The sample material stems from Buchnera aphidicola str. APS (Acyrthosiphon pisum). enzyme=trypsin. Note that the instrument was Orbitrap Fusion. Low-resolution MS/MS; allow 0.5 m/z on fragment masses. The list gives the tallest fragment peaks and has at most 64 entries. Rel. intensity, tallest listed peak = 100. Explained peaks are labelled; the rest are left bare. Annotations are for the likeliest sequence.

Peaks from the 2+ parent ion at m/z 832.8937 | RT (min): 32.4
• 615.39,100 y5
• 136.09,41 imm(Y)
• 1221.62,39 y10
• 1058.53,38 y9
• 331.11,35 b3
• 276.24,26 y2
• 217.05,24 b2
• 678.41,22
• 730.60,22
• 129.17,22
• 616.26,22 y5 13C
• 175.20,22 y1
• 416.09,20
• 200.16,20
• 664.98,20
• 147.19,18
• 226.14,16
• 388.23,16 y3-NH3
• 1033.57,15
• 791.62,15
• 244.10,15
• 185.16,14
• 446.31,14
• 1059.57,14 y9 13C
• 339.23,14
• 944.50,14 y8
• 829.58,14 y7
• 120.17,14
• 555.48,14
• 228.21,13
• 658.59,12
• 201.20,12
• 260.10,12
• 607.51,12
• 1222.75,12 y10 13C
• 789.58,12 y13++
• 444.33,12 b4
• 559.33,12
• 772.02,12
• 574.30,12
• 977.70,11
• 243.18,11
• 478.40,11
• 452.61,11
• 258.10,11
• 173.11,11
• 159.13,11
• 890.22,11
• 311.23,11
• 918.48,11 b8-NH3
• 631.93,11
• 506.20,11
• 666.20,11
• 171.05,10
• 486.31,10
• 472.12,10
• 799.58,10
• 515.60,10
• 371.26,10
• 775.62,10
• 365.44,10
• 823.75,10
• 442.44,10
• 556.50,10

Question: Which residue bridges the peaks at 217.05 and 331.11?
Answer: The spacing comes out at 114.06. That corresponds to asparagine (N), residue mass 114.04.

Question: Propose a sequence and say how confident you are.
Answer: {"SENLYNDVDPIETR": 0.99}

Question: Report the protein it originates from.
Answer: Pyruvate dehydrogenase E1 component (aceE, P57301), residues 2 to 15.

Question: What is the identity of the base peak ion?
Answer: The signal at m/z 615.39 corresponds to y5, namely the last 5 residues (PIETR), charge 1+.

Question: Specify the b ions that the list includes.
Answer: b2, b3 and b4.

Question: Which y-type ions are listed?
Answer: y1, y2, y5, y7, y8, y9, y10 and y13.